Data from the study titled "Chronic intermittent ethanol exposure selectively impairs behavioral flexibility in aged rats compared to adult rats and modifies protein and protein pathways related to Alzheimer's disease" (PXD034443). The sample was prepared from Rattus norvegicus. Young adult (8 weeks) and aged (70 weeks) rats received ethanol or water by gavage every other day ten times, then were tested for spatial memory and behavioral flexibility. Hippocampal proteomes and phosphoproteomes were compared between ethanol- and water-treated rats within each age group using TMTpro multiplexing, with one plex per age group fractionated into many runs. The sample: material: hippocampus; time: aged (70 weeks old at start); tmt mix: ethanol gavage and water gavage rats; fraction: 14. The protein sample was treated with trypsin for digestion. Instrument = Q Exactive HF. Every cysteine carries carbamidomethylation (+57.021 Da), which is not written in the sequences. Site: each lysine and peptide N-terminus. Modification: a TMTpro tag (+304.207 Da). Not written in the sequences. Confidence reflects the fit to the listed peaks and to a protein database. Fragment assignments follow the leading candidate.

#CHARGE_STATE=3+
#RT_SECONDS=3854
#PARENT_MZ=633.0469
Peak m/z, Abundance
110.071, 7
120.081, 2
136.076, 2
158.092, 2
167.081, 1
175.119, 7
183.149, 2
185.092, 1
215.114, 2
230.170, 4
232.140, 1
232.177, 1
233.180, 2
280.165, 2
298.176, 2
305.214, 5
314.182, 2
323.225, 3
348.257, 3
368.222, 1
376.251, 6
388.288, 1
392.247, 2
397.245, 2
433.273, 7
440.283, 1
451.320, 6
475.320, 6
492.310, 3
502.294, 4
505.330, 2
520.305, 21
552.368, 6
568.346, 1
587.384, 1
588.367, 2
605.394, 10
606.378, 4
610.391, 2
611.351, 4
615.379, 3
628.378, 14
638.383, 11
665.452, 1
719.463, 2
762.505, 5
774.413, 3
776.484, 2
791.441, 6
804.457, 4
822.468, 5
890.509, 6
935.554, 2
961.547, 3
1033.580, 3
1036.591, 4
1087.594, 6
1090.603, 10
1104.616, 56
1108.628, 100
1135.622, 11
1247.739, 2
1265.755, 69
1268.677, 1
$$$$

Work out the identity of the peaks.
1104.616	y_8-NH3
1135.622	b_9
451.320	y_1
552.368	y_2
305.214	whole tag
762.505	y_4
606.378	b_3
776.484	b_5
719.463	b_4
392.247	b_1
505.330	b_2
298.176	int(SPI)
588.367	b_3-H2O
280.165	int(SPI-H2O)
665.452	y_3

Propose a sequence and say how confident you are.
1. SLTLGSQGSPITK	99%

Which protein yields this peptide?
Rho guanine nucleotide exchange factor 17 (Arhgef17, A0A0G2JXT9), residues 1805 to 1817; the same sequence is also encoded elsewhere (other genes: 1).

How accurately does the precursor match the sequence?
Using the theoretical m/z of 633.0465, one obtains an error of +0.6 ppm.

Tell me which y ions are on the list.
y1, y2, y3 and y4.

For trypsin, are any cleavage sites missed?
Missed sites: 0.